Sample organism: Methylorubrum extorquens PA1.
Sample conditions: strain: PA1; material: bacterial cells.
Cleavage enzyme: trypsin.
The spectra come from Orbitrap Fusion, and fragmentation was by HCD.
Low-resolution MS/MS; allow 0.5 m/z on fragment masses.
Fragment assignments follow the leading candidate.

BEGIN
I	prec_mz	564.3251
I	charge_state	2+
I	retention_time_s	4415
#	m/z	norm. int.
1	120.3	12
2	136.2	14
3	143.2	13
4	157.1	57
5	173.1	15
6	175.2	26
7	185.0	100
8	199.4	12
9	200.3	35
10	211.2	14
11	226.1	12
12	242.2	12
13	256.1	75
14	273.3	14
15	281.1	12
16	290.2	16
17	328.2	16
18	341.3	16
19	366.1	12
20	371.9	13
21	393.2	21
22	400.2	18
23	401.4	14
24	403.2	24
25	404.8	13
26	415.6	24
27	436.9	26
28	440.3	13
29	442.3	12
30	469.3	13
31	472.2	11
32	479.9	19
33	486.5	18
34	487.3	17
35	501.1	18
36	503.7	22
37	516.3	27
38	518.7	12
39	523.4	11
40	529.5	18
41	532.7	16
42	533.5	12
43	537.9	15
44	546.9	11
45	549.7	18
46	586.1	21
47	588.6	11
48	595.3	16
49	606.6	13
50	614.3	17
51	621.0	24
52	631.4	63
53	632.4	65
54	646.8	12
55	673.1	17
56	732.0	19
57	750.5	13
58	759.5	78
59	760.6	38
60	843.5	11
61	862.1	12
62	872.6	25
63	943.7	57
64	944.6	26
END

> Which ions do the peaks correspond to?
y(1) +R (175.2); y(2) +D (290.2); y(3) +L (403.2); y(4) +L (516.3); y(5) +D (631.4); y(6) +Q (759.5); y(7) +L (872.6); y(7)^2 (436.9); y(8) +A (943.7); b(2) +LA (185.0); b(3) +A (256.1); b(6)-NH3 (595.3); a(2) (157.1); a(4) (341.3); y(6) iso1 (760.6); y(8) iso1 (944.6)

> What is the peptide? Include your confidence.
#1 LAALQDLLDR, 0.99

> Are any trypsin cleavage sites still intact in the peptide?
Missed sites: 0.

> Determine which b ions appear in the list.
b2 and b3.

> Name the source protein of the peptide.
tRNA-2-methylthio-N(6)-dimethylallyladenosine synthase (miaB, A9VYZ9), residues 362 to 371.